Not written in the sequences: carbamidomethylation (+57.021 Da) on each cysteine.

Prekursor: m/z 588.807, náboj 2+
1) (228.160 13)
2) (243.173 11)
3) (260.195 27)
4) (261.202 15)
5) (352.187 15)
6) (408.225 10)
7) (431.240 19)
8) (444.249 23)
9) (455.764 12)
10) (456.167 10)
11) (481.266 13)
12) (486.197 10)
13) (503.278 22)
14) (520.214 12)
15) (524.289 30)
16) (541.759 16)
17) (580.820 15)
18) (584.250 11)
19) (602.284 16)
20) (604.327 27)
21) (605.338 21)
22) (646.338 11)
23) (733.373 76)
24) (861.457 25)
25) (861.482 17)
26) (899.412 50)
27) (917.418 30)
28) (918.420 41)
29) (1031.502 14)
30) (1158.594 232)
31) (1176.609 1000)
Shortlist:
1) ESVKETGADLK [very high]
Modified residues: none
Calculated monoisotopic mass: 1175.6034 Da
Share of listed intensity explained: 73%
Cleavages seen: 6 of 10
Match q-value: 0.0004
Species: Caulobacter vibrioides
Peak annotations:
y2	260.195
y5	503.278
y6	604.327
y7	733.373
y8	861.457
y8^2	431.240
y10^2	524.289
b4	444.249
b9	917.418
y2-NH3	243.173
b9-H2O	899.412
parent	1176.609

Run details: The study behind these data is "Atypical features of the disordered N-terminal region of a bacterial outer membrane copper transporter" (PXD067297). In terms of species, the sample is from Caulobacter vibrioides NA1000. Cleaved with trypsin. Analysis was carried out on timsTOF Pro.